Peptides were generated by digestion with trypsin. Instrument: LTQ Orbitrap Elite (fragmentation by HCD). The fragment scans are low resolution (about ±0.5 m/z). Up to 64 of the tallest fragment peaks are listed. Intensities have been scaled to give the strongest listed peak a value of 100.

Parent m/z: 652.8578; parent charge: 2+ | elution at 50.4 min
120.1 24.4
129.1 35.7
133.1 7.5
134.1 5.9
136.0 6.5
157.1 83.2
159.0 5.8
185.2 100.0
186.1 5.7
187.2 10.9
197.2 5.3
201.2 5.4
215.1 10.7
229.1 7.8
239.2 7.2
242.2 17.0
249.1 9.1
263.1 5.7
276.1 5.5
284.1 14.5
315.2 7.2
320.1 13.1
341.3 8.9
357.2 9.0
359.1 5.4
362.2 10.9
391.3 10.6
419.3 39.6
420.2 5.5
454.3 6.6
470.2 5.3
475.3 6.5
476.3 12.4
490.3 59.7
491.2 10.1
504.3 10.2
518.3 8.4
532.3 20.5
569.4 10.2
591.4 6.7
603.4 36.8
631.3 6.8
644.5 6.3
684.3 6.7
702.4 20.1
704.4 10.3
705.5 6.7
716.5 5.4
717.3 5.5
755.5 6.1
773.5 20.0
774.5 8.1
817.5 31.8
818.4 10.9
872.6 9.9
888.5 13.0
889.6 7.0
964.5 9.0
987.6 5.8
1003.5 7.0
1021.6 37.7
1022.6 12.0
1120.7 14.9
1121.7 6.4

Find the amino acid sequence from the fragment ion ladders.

The precursor m/z of 652.8578 at charge 2+ translates to a neutral mass of 1303.701 Da.

From the C-terminus, the y series, with water plus one proton (19.018) as its origin:
y1 134.1: +115.1 = D
y2 249.1: +115.0 = D
y3 362.2: +113.1 = L/I
y4 490.3: +128.1 = K/Q
y5 603.4: +113.1 = L/I
y7 817.5: +214.1 = perhaps D + V, or L/I + T (order unknown)
y8 964.5: +147.0 = F
y9 1021.6: +57.1 = G
y10 1120.7: +99.1 = V
Final y -> MH+: 184.0 = perhaps A + L/I, or P + S (order unknown)

b-ion ladder, read starting at the N-terminus, from a single proton (1.007):
b2 185.2: +184.2 = perhaps A + L/I, or P + S (order unknown)
b3 284.1: +98.9 = V
b4 341.3: +57.2 = G

Partial sequence: <gap 184.2>VGF<gap 214.1>L(K/Q)LDD. Each L may be isoleucine.

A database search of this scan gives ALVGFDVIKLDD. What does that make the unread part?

- AL: calculated 184.121, observed 184.2
- DV: calculated 214.095, observed 214.1
The whole peptide comes to 1303.702 Da, against 1303.701 measured.

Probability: 0.99
Peak annotations: 120.1 -> Imm-F; 134.1 -> y1; 157.1 -> a2; 185.2 -> b2; 249.1 -> y2; 284.1 -> b3; 341.3 -> b4; 362.2 -> y3; 470.2 -> b5-H2O; 490.3 -> y4; 491.2 -> y4 M+1; 603.4 -> y5; 702.4 -> y6 or b7; 817.5 -> y7; 818.4 -> y7 M+1; 964.5 -> y8; 1003.5 -> y9-H2O; 1021.6 -> y9; 1022.6 -> y9 M+1; 1120.7 -> y10; 1121.7 -> y10 M+1